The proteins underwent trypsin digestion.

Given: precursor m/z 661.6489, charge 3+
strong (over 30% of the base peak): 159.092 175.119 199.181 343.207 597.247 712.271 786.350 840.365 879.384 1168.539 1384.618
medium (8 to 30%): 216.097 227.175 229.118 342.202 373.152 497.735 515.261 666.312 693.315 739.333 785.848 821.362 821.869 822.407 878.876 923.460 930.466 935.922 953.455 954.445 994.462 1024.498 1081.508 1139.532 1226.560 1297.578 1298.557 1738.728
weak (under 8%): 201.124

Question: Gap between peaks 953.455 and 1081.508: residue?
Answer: The difference is 128.053, which corresponds to glutamine (Q), residue mass 128.059.

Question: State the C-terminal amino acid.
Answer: Arginine, R.

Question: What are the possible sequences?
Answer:
* LIDAWSESQLKDFC[Carbamidomethyl]DR | 0.99

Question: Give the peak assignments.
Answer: 159.092 [imm W], 175.119 [y1], 199.181 [a2], 201.124 [internal ID-CO], 216.097 [internal SQ], 227.175 [b2], 229.118 [internal ID], 342.202 [b3], 373.152 [internal DAW], 597.247 [y4], 712.271 [y5], 785.848 [y12++], 821.362 [y13++], 840.365 [y6], 878.876 [y14++], 953.455 [y7], 1081.508 [y8], 1168.539 [y9], 1297.578 [y10], 1384.618 [y11], 1738.728 [y14-H2O]